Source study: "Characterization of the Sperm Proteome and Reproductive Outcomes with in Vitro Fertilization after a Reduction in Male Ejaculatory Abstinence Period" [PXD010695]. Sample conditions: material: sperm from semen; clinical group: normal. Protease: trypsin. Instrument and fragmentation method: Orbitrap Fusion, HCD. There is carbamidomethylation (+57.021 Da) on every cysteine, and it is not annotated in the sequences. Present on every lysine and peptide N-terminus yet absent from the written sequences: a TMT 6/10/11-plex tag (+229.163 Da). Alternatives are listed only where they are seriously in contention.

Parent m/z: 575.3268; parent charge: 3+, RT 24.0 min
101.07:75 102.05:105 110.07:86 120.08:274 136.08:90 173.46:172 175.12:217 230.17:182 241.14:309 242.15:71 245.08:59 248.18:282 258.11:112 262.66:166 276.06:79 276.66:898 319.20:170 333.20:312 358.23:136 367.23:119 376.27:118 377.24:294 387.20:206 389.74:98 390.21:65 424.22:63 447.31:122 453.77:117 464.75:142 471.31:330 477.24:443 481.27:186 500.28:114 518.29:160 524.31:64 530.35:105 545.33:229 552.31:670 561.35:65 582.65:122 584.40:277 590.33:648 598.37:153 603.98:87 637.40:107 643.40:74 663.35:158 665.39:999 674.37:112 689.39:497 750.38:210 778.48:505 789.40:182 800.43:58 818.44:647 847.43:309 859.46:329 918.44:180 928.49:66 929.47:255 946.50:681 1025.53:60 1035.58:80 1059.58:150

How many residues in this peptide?
Number of residues: 13.

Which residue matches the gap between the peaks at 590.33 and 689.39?
Observed 99.06, residue mass 99.07, matched to valine (V).

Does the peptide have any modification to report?
No, none to report.

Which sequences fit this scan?
HNALIQEVISQSR (near certain, 99%)

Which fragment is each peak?
175.12,y1
390.21,y3
477.24,y4
590.33,y5
689.39,y6
818.44,y7
946.50,y8
1059.58,y9
367.23,b1
481.27,b2
241.14,b2^2+
552.31,b3
276.66,b3^2+
665.39,b4
333.20,b4^2+
778.48,b5
389.74,b5^2+
453.77,b6^2+
1035.58,b7
518.29,b7^2+
800.43,y7-H2O
928.49,y8-H2O
929.47,y8-NH3
464.75,y8-H2O^2+
524.31,a3
637.40,a4
242.15,internal-IQ
258.11,internal-QE
101.07,Imm-Q
102.05,Imm-E
110.07,Imm-H
230.17,intact tag